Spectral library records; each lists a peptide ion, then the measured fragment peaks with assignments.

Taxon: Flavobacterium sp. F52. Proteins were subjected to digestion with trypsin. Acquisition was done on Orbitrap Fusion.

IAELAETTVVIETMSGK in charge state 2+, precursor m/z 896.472
210.162 298
215.139 139
243.135 422
286.175 189 a3
314.173 999 b3
341.255 234
385.208 373 int AELA
397.243 104
427.254 432 b4
470.263 238
471.238 129
471.301 273
481.299 129
498.256 258
508.234 114
514.247 119
523.264 109 y5
526.361 238
528.273 104
563.279 124
581.330 144
599.341 104
600.284 169
600.342 268
601.312 268
611.336 65
615.297 154
621.318 278
627.354 353
628.347 283
643.370 109
644.358 244
696.360 109
697.377 378
700.420 174
716.343 129
720.334 124
765.374 303 y7
766.381 368
769.384 109
784.411 109
793.413 99
795.414 104 y15-H2O++
804.931 268
812.947 229
821.433 124
823.423 278
845.425 164
858.486 234
864.454 224 y8
879.399 204
887.463 482 precursor-H2O++
898.478 209
898.544 194
899.528 169
910.480 114 b9-H2O
929.487 129
963.524 114 y9
965.534 373
1009.553 109 b10-H2O
1064.568 462 y10
1165.609 184 y11
1294.664 204 y12
1296.660 109
ID confidence: confident

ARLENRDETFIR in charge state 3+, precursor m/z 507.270
211.123 128 b2-NH3
373.695 121
379.711 162
379.723 199
383.722 117
412.205 125
419.712 151 b7-NH3++
428.224 352 b7++
435.271 395 y3
442.278 221 a4
459.208 189
461.711 173
470.272 500 b4
475.240 115
475.728 116
478.254 150
487.590 112
492.742 516 b8++
492.927 208
493.219 155
493.260 359
495.915 113
496.258 124
498.719 132
498.748 330
501.262 310 precursor-H2O+++
501.593 439 precursor-NH3+++
501.929 775 precursor-NH3+++ M+1
509.261 152
517.752 151
521.759 213
522.755 127
525.765 768 y8++
526.783 121
529.274 168
534.261 133 b9-H2O++
536.316 601 y4
543.268 391 b9++
581.288 143 y9-H2O++
584.315 199 b5
590.289 465 y9++
594.789 221
602.805 534
607.817 143
616.799 660 b10++
623.302 119
626.829 112
630.287 120
637.826 116 y10-H2O++
646.830 999 y10++
651.824 197
659.349 112
659.847 398
665.358 222 y5
667.821 136
673.345 461 b11++
673.376 117
682.359 174
708.372 144
716.361 255 y11-NH3++
723.388 125 b6-NH3
751.877 112
780.385 225 y6
838.409 142 b7-NH3
ID confidence: confident

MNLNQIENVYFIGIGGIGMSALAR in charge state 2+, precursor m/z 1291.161
331.236 245
356.178 165
430.280 199 y4
473.209 238 b4
531.348 235
601.278 351 b5
697.322 189 b6-NH3
705.373 695 y7
714.361 672 b6
715.355 159
720.312 155
731.364 146
742.403 169
743.507 367
794.311 159
825.412 149
826.389 258 b7-NH3
828.400 208
836.419 142
843.393 185 b7
844.413 189
851.439 182
855.471 162
856.489 261
864.389 146
875.474 381 y9
890.299 175
916.436 265
917.494 179
918.522 149
932.492 999 y10
934.455 265
934.496 142 y18++
941.423 228
956.958 152
958.445 255
959.567 255
961.580 165
967.958 205
979.475 208
997.501 165
999.729 159
1006.488 142
1045.572 281 y11
1056.505 840 b9
1057.522 215
1059.552 539
1080.038 175
1081.522 503
1089.045 152
1101.574 169
1102.602 860 y12
1106.521 175
1112.090 152 y21++
1117.515 179
1122.571 215
1125.434 185
1169.598 232
1227.607 192
1246.698 162
1262.099 172
1282.217 146
1283.164 205
1335.599 218
ID confidence: confident